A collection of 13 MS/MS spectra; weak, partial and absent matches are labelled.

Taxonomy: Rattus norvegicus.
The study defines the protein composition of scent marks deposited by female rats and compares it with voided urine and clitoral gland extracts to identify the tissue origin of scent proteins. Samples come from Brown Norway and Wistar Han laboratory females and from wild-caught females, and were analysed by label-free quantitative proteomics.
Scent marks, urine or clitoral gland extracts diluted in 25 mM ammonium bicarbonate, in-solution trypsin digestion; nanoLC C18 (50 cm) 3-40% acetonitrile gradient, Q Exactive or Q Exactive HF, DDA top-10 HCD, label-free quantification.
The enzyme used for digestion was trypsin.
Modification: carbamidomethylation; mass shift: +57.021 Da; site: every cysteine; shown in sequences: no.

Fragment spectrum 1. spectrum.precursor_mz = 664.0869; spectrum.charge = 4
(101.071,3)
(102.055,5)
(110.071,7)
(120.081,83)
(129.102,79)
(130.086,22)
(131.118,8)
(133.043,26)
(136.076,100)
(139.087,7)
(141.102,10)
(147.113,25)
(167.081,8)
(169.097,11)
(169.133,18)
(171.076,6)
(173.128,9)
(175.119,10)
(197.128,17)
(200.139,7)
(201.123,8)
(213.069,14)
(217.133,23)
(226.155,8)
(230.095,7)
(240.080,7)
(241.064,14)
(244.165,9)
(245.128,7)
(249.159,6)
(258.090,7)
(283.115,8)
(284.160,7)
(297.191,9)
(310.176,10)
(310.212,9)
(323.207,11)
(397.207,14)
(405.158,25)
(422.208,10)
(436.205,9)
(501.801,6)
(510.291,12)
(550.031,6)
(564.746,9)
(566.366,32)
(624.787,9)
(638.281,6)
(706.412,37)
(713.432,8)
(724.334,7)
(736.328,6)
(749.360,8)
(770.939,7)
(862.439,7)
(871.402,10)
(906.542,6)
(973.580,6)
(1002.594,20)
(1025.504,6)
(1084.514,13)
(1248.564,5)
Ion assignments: {"147.11": "y1 +K", "310.18": "y2 +Y", "397.21": "y3 +S", "510.29": "y4 +L", "706.41": "y6 +PV", "1002.59": "y9 +PAK", "501.80": "y9++", "258.09": "b2 +CP", "405.16": "b3 +F", "564.75": "b10++", "638.28": "b11++ +F", "129.10": "y1-H2O", "130.09": "y1-NH3", "240.08": "b2-H2O", "736.33": "b13-NH3++", "133.04": "a1", "230.10": "a2", "141.10": "internal PA-CO", "169.10": "internal PA", "169.13": "internal PV-CO", "173.13": "internal LS-CO", "197.13": "internal PV", "200.14": "internal AK", "201.12": "internal LS", "217.13": "internal PF-CO", "226.16": "internal KP", "245.13": "internal PF", "297.19": "internal PAK", "310.21": "internal PVL", "120.08": "Imm-F", "136.08": "Imm-Y"}
Proposed sequence: CPFPSRPDNGFVNYPAKPVLSYK
How sure: 90%

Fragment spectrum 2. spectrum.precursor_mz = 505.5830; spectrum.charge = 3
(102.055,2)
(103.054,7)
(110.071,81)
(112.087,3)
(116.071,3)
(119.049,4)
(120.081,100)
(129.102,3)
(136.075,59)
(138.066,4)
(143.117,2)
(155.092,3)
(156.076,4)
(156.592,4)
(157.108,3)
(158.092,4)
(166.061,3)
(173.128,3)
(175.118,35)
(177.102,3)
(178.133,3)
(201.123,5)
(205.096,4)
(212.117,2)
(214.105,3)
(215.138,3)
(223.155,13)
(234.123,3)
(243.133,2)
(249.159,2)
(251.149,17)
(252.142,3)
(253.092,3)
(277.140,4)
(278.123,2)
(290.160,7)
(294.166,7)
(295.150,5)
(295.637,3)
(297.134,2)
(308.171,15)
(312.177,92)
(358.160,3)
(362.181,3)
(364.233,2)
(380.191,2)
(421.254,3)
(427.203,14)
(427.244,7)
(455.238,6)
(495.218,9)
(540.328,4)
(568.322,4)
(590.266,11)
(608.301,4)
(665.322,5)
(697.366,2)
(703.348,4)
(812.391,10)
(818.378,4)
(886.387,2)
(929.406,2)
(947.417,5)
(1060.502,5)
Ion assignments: {"175.12": "y1 +R", "312.18": "y2 +H", "156.59": "y2++", "427.20": "y3 +D", "214.11": "y3++", "590.27": "y4 +Y", "295.64": "y4++", "703.35": "y5 +L", "818.38": "y6 +D", "947.42": "y7 +E", "1060.50": "y8 +L", "205.10": "b2 +FG", "455.24": "b4 +LH", "568.32": "b5 +L", "697.37": "b6 +E", "812.39": "b7 +D", "157.11": "y1-H2O", "158.09": "y1-NH3", "294.17": "y2-H2O", "295.15": "y2-NH3", "929.41": "y7-H2O", "177.10": "a2", "427.24": "a4", "540.33": "a5", "215.14": "internal LE-CO", "223.16": "internal LH-CO", "243.13": "internal LE", "251.15": "internal LH", "253.09": "internal DH", "308.17": "internal GLH", "358.16": "internal LED", "362.18": "internal HLE-H2O", "364.23": "internal LHL", "380.19": "internal HLE", "421.25": "internal GLHL", "495.22": "internal HLED", "102.06": "Imm-E", "110.07": "Imm-H", "112.09": "Imm-R-NH3", "120.08": "Imm-F", "136.08": "Imm-Y"}
Proposed sequence: FGLHLEDLYDHR
How sure: 99%

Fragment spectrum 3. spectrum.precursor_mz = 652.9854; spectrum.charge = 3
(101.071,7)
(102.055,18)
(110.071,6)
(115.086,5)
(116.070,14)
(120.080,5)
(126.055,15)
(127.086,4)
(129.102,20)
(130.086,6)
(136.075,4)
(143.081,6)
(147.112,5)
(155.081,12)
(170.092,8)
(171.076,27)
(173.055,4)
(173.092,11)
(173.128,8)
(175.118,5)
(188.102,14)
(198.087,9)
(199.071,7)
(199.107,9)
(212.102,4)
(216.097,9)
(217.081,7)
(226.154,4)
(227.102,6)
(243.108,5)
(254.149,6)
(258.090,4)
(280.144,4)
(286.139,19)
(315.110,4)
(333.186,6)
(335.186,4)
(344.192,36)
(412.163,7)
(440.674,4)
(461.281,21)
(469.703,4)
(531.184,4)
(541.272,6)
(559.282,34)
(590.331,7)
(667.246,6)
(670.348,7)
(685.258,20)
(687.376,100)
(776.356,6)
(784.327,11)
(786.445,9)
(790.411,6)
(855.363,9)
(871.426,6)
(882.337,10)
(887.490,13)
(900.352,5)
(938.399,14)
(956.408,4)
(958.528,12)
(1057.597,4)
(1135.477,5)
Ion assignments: {"147.11": "y1 +K", "461.28": "y4 +TGR", "687.38": "y6 +PE", "344.19": "y6++", "786.45": "y7 +V", "887.49": "y8 +T", "958.53": "y9 +A", "1057.60": "y10 +V", "871.43": "y17++", "216.10": "b2 +QS", "900.35": "b9", "129.10": "y1-H2O", "130.09": "y1-NH3", "670.35": "y6-NH3", "335.19": "y6-H2O++", "198.09": "b2-H2O", "199.07": "b2-NH3", "667.25": "b7-NH3", "882.34": "b9-H2O", "101.07": "a1", "188.10": "a2", "127.09": "internal PG-CO", "155.08": "internal PG", "173.09": "internal AT", "199.11": "internal PE-CO", "217.08": "internal SE", "227.10": "internal PE", "258.09": "internal PC", "315.11": "internal GPC", "412.16": "internal PGPC", "531.18": "internal PCGSE", "541.27": "internal PETGR", "102.06": "Imm-E"}
Proposed sequence: QSPGPCGSEVATVPETGRK
How sure: 99%

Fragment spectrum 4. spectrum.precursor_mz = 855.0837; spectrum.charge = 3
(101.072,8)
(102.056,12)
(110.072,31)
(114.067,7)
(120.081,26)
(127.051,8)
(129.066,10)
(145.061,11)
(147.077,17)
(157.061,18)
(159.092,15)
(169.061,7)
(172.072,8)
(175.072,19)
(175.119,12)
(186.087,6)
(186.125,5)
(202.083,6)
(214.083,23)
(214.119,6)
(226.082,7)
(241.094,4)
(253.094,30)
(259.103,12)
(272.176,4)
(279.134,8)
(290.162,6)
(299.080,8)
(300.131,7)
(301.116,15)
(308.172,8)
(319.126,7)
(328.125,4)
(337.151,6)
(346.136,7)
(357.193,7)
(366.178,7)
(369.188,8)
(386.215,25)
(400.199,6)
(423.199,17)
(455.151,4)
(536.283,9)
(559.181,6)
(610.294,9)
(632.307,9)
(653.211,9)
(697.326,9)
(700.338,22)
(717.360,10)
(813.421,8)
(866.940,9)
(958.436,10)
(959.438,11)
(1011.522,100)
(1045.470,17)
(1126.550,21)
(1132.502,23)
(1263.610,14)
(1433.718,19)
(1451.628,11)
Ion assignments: {"175.12": "y1 +R", "386.22": "y3 +PN", "700.34": "y6 +GQE", "813.42": "y7 +L", "1011.52": "y9 +PT", "1126.55": "y10 +D", "1263.61": "y11 +H", "632.31": "y11++", "1433.72": "y13 +GL", "717.36": "y13++", "866.94": "y15++ +WI", "175.07": "b2 +SS", "346.14": "b4 +GN", "369.19": "y3-NH3", "157.06": "b2-H2O", "214.08": "b3-H2O", "328.13": "b4-H2O", "147.08": "a2", "127.05": "internal SG-H2O", "145.06": "internal SG", "172.07": "internal GN", "186.09": "internal GQ", "186.13": "internal NV-CO", "202.08": "internal NS", "214.12": "internal NV", "241.09": "internal SGN-H2O", "253.09": "internal HD", "259.10": "internal SGN", "300.13": "internal GQN", "308.17": "internal GLH", "357.19": "internal WIG", "366.18": "internal LHD", "400.20": "internal NVW", "423.20": "internal GLHD", "101.07": "Imm-Q", "102.06": "Imm-E", "110.07": "Imm-H", "159.09": "Imm-W"}
Proposed sequence: SSGNSGQNVWIGLHDPTLGQEPNR
How sure: 90%

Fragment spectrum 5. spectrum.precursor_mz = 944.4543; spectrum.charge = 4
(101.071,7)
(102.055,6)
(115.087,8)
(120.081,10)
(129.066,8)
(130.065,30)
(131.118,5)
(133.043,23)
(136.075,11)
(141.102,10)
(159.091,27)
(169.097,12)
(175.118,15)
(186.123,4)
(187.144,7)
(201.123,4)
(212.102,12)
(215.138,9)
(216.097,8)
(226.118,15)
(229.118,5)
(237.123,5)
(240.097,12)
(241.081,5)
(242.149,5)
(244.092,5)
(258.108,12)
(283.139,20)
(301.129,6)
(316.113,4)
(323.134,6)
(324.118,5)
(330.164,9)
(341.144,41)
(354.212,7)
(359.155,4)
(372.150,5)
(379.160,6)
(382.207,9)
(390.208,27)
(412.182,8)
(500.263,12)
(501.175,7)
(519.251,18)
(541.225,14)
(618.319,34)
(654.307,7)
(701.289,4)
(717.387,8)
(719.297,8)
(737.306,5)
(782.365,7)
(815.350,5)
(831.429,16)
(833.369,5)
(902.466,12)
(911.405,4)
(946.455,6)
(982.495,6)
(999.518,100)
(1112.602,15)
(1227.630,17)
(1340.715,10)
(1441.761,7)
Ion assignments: {"175.12": "y1 +R", "390.21": "y4 +GSA", "519.25": "y5 +E", "618.32": "y6 +V", "717.39": "y7 +V", "831.43": "y8 +N", "902.47": "y9 +A", "999.52": "y10 +P", "500.26": "y10++", "1112.60": "y11 +L", "1227.63": "y12 +D", "1340.72": "y13 +L", "1441.76": "y14 +T", "258.11": "b2 +EQ", "359.16": "b3 +T", "737.31": "b6 +YNT", "982.50": "y10-NH3", "240.10": "b2-H2O", "241.08": "b2-NH3", "341.14": "b3-H2O", "719.30": "b6-H2O", "833.37": "b7-NH3", "946.46": "b8-NH3", "102.06": "a1", "141.10": "internal PA-CO", "169.10": "internal PA", "187.14": "internal TL-CO", "201.12": "internal LD-CO", "215.14": "internal TL", "216.10": "internal NT", "226.12": "internal PQ", "229.12": "internal LD", "242.15": "internal LQ", "244.09": "internal QD", "283.14": "internal PAN", "301.13": "internal NW", "316.11": "internal DAE", "330.16": "internal TLD", "372.15": "internal QEN", "379.16": "internal TYN", "382.21": "internal PANV", "412.18": "internal PQDA", "501.18": "internal CPQD", "541.23": "internal PQDAE", "654.31": "internal PQDAEL", "101.07": "Imm-Q", "133.04": "Imm-C(cam)", "136.08": "Imm-Y", "159.09": "Imm-W"}
Proposed sequence: EQTYNTLLCPQDAELQENWTLDLPANVVEGSAR
How sure: 90%

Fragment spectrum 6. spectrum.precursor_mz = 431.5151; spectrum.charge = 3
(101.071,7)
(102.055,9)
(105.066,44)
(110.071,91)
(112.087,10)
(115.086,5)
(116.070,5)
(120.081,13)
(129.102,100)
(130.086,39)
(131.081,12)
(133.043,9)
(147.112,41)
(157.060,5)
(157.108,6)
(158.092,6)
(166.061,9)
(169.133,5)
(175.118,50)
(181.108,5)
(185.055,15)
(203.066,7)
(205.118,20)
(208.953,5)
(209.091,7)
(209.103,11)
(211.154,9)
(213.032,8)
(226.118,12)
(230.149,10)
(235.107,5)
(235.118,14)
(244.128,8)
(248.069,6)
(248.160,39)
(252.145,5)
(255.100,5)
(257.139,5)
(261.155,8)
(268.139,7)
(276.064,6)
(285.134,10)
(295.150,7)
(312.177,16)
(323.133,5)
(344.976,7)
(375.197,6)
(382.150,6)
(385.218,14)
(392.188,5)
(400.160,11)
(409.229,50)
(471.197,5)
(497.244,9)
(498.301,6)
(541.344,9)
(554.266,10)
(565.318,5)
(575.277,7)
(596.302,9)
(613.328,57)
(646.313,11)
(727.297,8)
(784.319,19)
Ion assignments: {"147.11": "y1 +K", "261.16": "y2 +N", "131.08": "y2++", "375.20": "y3 +N", "575.28": "y5 +AE", "646.31": "y6 +A", "392.19": "y7++ +H", "248.07": "b2 +SC", "129.10": "y1-H2O", "130.09": "y1-NH3", "244.13": "y2-NH3", "400.16": "internal DFH", "471.20": "internal DFHA", "102.06": "Imm-E", "110.07": "Imm-H", "120.08": "Imm-F", "133.04": "Imm-C(cam)"}
Proposed sequence: SCDFHAAENNK
How sure: 99%

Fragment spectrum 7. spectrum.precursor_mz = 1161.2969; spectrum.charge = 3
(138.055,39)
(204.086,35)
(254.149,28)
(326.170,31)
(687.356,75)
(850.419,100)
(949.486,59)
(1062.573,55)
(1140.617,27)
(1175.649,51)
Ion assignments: {"687.36": "y5", "850.42": "y6 +Y", "949.49": "y7 +V", "1062.57": "y8 +I", "1175.65": "y9 +L", "1140.62": "b11", "254.15": "b3-H2O", "326.17": "internal PVE"}
Proposed sequence: ATVNGLWGKVNPVEIGAESLASLLIVYPWTQR
How sure: 60%

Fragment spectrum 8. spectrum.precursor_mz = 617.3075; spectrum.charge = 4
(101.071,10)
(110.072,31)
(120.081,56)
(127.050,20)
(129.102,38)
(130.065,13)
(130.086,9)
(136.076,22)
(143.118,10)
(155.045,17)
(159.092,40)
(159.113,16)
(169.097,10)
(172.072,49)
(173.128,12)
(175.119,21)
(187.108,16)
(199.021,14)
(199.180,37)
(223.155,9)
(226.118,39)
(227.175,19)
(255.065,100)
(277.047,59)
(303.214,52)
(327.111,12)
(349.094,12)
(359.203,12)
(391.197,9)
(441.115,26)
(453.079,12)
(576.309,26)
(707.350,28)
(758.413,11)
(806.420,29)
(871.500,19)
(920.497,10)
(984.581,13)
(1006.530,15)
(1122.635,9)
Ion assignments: {"175.12": "y1 +R", "303.21": "y2 +K", "169.10": "y4+++ +SD", "576.31": "y5 +A", "707.35": "y6 +M", "806.42": "y7 +V", "1006.53": "y9 +SI", "172.07": "b2 +GN", "155.05": "b2-NH3", "120.08": "Imm-F", "159.09": "Imm-W"}
Proposed sequence: GNVDVDKLNGDWFSIVMASDKR
How sure: 90%

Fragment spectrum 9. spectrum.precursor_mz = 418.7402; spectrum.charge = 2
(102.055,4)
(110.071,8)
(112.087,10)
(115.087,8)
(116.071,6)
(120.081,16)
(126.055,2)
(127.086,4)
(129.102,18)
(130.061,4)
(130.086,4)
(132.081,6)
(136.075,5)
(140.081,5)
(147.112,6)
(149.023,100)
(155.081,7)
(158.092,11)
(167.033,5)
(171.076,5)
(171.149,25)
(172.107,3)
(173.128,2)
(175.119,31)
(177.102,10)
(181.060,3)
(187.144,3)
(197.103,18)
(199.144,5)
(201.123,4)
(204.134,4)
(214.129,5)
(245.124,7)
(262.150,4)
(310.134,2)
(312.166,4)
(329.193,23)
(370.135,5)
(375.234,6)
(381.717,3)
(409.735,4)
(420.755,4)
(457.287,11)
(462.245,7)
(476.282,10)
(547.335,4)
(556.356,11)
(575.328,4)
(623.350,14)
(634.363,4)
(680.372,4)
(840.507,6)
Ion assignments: {"175.12": "y1 +R", "262.15": "y2 +S", "375.23": "y3 +I", "476.28": "y4 +T", "623.35": "y5 +F", "214.13": "b2 +GR", "462.25": "b4 +FT", "575.33": "b5 +I", "158.09": "y1-NH3", "245.12": "y2-NH3", "381.72": "y6-NH3++", "197.10": "b2-NH3", "547.34": "a5", "409.74": "parent-H2O++", "112.09": "Imm-R-NH3", "120.08": "Imm-F"}
Proposed sequence: GRFTISR
How sure: 85%
Could also be: GRFTLSR [15%]

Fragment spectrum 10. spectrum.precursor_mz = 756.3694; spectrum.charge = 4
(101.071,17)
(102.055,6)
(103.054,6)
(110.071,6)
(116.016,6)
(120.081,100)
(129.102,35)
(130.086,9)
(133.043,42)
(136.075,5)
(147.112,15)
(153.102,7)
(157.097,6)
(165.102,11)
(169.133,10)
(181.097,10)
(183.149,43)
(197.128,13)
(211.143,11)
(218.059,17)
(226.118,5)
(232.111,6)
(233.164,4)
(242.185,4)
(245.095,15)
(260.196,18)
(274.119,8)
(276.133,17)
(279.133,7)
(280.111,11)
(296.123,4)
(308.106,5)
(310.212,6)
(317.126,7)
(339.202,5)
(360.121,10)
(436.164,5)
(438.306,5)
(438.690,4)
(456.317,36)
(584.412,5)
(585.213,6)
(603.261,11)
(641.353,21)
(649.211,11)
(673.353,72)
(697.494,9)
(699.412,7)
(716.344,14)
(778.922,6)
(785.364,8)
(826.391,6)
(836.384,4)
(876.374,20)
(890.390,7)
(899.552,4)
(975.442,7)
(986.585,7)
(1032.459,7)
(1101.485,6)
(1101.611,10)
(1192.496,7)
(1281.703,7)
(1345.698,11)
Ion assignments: {"147.11": "y1 +K", "260.20": "y2 +L", "456.32": "y4 +PV", "584.41": "y5 +K", "697.49": "y6 +L", "899.55": "y8 +SD", "986.59": "y9 +S", "1101.61": "y10 +D", "1345.70": "y12 +PM[Oxidation]", "673.35": "y12++", "603.26": "b5", "716.34": "b6 +L", "876.37": "b7 +C", "438.69": "b7++", "975.44": "b8 +V", "1032.46": "b9 +G", "1192.50": "b10 +C", "129.10": "y1-H2O", "130.09": "y1-NH3", "242.19": "y2-H2O", "438.31": "y4-H2O", "1281.70": "y12-CH4SO", "641.35": "y12-CH4SO++", "157.10": "internal VG", "169.13": "internal PV-CO", "183.15": "internal PI-CO", "197.13": "internal PV", "211.14": "internal PI", "218.06": "internal GC", "226.12": "internal QP", "245.10": "internal PM[Oxidation]", "274.12": "internal LC", "276.13": "internal FQ", "280.11": "internal CF-CO", "308.11": "internal CF", "310.21": "internal PVL", "317.13": "internal CVG", "339.20": "internal QPI", "360.12": "internal PM[Oxidation]D", "436.16": "internal CFQ", "649.21": "internal PM[Oxidation]DSSD", "101.07": "Imm-Q", "102.06": "Imm-E", "120.08": "Imm-F", "133.04": "Imm-C(cam)"}
Proposed sequence: KTEEDLCVGCFQPIPM[Oxidation]DSSDLKPVLK
How sure: 99%

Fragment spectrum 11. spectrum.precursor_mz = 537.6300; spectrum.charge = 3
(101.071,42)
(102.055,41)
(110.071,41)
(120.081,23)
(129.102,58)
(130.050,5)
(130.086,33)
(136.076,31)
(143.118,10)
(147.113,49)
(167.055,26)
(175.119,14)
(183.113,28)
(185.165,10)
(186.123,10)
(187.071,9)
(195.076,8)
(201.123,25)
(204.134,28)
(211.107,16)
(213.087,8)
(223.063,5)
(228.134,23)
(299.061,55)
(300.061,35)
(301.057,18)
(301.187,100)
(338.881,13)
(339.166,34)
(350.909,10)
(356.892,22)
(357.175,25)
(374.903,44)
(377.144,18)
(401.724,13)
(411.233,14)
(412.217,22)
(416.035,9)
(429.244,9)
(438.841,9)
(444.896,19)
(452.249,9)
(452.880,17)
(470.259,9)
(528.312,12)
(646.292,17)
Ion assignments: {"147.11": "y1 +K", "204.13": "y2 +G", "301.19": "y3 +P", "429.24": "y4 +Q", "528.31": "y5 +V", "357.18": "b3 +EVQ", "470.26": "b4 +L", "129.10": "y1-H2O", "130.09": "y1-NH3", "186.12": "y2-H2O", "411.23": "y4-H2O", "412.22": "y4-NH3", "211.11": "b2-H2O", "339.17": "b3-H2O", "452.25": "b4-H2O", "102.06": "a1", "201.12": "a2", "228.13": "internal GGL", "101.07": "Imm-Q"}
Proposed sequence: EVQLVETGGGLVQPGK
How sure: 90%

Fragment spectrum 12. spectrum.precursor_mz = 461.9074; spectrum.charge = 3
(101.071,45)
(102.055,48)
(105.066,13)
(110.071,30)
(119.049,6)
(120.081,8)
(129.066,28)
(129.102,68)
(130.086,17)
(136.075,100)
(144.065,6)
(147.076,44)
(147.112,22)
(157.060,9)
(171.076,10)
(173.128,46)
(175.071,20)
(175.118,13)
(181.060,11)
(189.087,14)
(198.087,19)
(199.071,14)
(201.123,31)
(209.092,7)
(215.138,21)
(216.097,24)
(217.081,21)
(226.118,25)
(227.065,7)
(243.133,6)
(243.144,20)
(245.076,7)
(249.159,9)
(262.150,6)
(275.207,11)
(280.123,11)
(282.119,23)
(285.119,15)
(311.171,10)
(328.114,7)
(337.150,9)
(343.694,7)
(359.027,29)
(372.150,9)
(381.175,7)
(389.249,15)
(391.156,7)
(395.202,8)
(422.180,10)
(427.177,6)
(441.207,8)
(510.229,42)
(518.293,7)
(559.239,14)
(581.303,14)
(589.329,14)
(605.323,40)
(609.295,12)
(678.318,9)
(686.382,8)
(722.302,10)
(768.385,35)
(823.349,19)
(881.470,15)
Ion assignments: {"147.11": "y1 +K", "275.21": "y2 +K", "389.25": "y3 +N", "518.29": "y4 +E", "605.32": "y5 +S", "768.39": "y6 +Y", "881.47": "y7 +L", "175.07": "b2 +SS", "129.10": "y1-H2O", "130.09": "y1-NH3", "157.06": "b2-H2O", "285.12": "b3-H2O", "372.15": "b4-H2O", "147.08": "a2", "101.07": "Imm-Q", "102.06": "Imm-E", "136.08": "Imm-Y"}
Proposed sequence: SSQSLLYSENKK
How sure: 99%

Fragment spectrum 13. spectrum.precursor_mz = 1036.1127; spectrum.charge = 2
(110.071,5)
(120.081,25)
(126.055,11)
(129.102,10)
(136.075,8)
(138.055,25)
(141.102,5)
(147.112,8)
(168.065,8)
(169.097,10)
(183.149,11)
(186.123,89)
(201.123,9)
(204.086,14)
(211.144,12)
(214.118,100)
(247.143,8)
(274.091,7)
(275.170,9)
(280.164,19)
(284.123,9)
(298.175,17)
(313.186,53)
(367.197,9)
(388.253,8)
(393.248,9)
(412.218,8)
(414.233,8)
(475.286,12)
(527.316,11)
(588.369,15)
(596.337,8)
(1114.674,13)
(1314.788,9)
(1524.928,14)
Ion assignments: {"147.11": "y1 +K", "275.17": "y3 +GA", "388.25": "y4 +L", "475.29": "y5 +S", "588.37": "y6 +L", "1114.67": "y12", "1314.79": "y14 +SI", "1524.93": "y16 +PL", "214.12": "b2 +NV", "313.19": "b3 +V", "129.10": "y1-H2O", "201.12": "y2-NH3", "186.12": "a2", "183.15": "internal PL-CO", "211.14": "internal PL", "247.14": "internal VF", "280.16": "internal SPL-H2O", "298.18": "internal SPL", "120.08": "Imm-F"}
Proposed sequence: NVVFSPLSISAALAILSLGAK
How sure: 99%